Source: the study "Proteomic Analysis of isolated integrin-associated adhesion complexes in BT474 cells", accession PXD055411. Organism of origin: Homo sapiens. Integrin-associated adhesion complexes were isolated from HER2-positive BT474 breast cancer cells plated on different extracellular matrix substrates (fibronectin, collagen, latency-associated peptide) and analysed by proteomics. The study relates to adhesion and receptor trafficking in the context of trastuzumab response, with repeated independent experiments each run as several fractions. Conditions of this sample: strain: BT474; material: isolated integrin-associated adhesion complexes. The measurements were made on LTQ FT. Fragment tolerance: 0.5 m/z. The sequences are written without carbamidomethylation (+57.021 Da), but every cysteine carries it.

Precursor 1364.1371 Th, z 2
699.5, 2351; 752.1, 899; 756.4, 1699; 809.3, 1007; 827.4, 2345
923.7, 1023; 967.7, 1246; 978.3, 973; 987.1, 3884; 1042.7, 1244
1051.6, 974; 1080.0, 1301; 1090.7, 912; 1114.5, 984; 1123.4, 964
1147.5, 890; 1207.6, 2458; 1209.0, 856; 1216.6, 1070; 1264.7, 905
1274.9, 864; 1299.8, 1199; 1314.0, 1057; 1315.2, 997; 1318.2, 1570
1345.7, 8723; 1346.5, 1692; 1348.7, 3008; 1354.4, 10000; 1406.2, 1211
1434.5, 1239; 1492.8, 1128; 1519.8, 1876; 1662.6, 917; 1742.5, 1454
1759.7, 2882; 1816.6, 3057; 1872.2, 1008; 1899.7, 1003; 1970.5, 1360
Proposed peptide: no confident match